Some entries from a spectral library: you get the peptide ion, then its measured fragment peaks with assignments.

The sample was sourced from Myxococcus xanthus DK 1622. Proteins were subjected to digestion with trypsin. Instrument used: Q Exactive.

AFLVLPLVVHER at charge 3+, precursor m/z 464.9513
110.072	71	Imm-H
120.081	999	Imm-F
129.102	63	?
130.086	11	?
136.075	15	?
147.113	12	?
158.093	14	y(1)-NH3
159.092	12	?
175.119	105	y(1)
183.149	224	internal LP-CO
185.165	380	internal LV-CO
191.118	627	a(2)
201.123	15	?
211.144	240	internal LP
213.160	354	internal LV
219.113	314	b(2)
221.116	12	y(3)++
227.471	19	?
233.165	63	internal FL-CO
261.160	41	internal FL
272.172	86	?
304.163	19	y(2)
310.212	74	internal VLP
324.227	12	internal LPL
332.198	68	b(3)
361.027	15	?
376.725	17	y(6)++
425.251	436	y(7)++
441.221	104	y(3)
450.798	15	?
476.197	19	?
481.798	74	y(8)++
482.292	46	?
540.289	190	y(4)
639.358	297	y(5)
668.431	13	?
752.439	171	y(6)
849.493	446	y(7)
962.569	51	y(8)
963.592	14	?
Reliability: 0.99

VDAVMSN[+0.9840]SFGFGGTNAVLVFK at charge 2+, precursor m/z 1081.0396
169.097	26	?
171.113	36	internal AV
187.072	34	internal DA
187.108	39	a(2)
203.121	33	internal VM-CO
215.103	273	b(2)
219.149	27	?
231.117	46	internal VM
235.146	25	?
240.135	28	?
241.118	28	?
258.145	64	a(3)
263.140	114	?
276.171	37	y(2)-H2O
286.140	999	b(3)
294.181	340	y(2)
324.154	49	?
334.178	79	?
339.203	85	?
346.142	45	?
352.189	137	?
355.161	67	?
357.213	224	a(4)
373.171	29	?
383.227	40	?
385.208	240	b(4)
389.186	32	internal AVMS
393.250	170	y(3)
417.180	172	internal DAVM
423.223	41	?
440.249	40	?
454.229	38	?
486.200	52	?
488.254	31	a(5)
504.211	30	?
506.334	248	y(4)
516.251	54	b(5)
571.323	27	?
605.401	86	y(5)
676.443	80	y(6)
712.401	26	?
762.363	42	?
787.336	25	b(8)-H2O
790.481	38	y(7)
791.475	33	?
891.532	30	y(8)
948.559	45	y(9)
949.548	42	?
1005.575	219	y(10)
1099.618	65	?
1152.648	81	y(11)
1209.665	179	y(12)
1210.664	206	y(12) isotope
1253.553	27	?
1356.735	148	y(13)
1443.771	77	y(14)
1444.766	83	y(14) isotope
1523.739	40	?
1558.798	150	y(15)
1628.822	40	?
1645.832	220	y(16)
1776.869	133	y(17)
1778.855	38	?
1810.050	177	?
Reliability: 0.95

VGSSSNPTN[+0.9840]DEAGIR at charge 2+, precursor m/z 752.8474
157.060	36	?
157.097	64	b(2)
169.097	140	?
175.119	143	y(1)
301.117	37	?
345.225	57	y(3)
358.133	37	?
400.185	61	b(5)-H2O
415.158	45	?
416.263	63	y(4)
479.186	64	?
487.227	51	y(9)++
497.201	72	?
515.212	39	b(6)-NH3
532.238	38	b(6)
545.304	157	y(5)
578.763	37	y(11)-H2O++
660.330	138	y(6)
763.134	45	?
775.360	258	y(7)
776.353	41	?
876.405	158	y(8)
955.438	59	y(9)-H2O
973.460	999	y(9)
1087.506	59	y(10)
1174.527	118	y(11)
Reliability: 0.99